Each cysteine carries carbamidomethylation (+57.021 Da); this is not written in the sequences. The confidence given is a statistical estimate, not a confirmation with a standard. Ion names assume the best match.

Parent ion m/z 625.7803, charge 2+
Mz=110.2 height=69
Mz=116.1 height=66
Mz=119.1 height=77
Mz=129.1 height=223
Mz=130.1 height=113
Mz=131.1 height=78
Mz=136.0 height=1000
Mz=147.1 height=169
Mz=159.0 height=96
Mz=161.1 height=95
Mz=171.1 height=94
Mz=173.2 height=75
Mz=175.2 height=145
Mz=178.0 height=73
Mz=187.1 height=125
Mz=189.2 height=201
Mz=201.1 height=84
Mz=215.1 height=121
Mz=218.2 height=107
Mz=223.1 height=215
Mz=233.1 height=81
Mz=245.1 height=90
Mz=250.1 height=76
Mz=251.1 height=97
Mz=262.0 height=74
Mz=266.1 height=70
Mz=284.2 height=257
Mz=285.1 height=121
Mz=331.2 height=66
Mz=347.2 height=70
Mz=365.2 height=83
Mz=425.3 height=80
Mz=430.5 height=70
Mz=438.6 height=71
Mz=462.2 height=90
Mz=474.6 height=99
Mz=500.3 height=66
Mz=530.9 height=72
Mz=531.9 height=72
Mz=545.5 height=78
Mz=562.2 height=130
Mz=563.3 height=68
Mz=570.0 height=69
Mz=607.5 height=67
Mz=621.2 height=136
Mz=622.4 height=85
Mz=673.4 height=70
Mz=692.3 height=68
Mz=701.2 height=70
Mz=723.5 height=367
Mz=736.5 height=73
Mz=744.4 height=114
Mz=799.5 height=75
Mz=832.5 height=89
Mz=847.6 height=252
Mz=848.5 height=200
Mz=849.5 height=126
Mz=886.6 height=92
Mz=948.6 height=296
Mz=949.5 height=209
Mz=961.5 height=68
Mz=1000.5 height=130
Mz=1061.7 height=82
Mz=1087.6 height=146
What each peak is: y1+ +K 147.1, y2+ +A 218.2, y3+ +I 331.2, y4+ +M 462.2, y6+ +TC 723.5, y7+ +Y 886.6, y8+ +N 1000.5, y9+ +S 1087.6, b2+ +YS 251.1, b3+ +N 365.2, y1-H2O+ 129.1, y2-NH3+ 201.1, b2-H2O+ 233.1, b3-H2O+ 347.2, a2+ 223.1, a4+ 500.3
Proposed sequence: YSNYTCMIAK - 0.99
PTMs: only the fixed ones; Elemental formula: C54H83N13O17S2; Precursor mass error: -0.9 ppm; Cleavages seen: 8 of 9; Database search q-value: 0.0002; Order not fixed by the main ion series: T5-C6

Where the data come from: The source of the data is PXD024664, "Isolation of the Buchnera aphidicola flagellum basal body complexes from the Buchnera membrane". The sample comes from Buchnera aphidicola str. APS (Acyrthosiphon pisum). Tests a procedure to isolate flagellum basal body complexes from the membrane of the aphid endosymbiont Buchnera aphidicola. Samples were taken at five successive purification steps (lysate, pH 10, first spin, third spin, final pellet) and analysed by proteomics to follow the enrichment of flagellum-related proteins. Sample details: strain: APS (symbiont of Acyrthosiphon pisum); material: Buchnera cells isolated from pea aphids; host: Acyrthosiphon pisum line LSR1, 4th instar. The proteins had been digested by trypsin. Acquired on Orbitrap Fusion. Fragment m/z values are accurate only to about 0.5.